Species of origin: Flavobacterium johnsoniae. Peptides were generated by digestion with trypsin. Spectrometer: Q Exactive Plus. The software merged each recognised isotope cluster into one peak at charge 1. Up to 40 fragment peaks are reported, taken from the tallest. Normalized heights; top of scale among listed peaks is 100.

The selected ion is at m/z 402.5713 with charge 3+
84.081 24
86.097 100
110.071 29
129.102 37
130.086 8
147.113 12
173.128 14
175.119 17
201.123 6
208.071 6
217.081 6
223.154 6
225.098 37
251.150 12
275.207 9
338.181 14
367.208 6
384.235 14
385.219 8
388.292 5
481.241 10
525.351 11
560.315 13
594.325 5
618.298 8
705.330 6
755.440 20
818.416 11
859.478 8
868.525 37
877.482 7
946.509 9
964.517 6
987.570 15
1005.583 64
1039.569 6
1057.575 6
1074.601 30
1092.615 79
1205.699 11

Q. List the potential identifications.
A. ISHLTEHLKK (secure, 99%)

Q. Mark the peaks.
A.
84.081 immonium K-NH3
86.097 immonium L/I
110.071 immonium H
129.102 y1-H2O
130.086 y1-NH3
147.113 y1
173.128 a2
201.123 b2
223.154 int. HL-CO
225.098 int. SH
251.150 int. HL
275.207 y2
338.181 b3
388.292 y3
481.241 int. HLTE
525.351 y4
755.440 y6
818.416 b7
868.525 y7
987.570 y8-H2O
1005.583 y8
1074.601 y9-H2O
1092.615 y9
1205.699 p

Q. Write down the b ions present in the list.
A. b2, b3 and b7.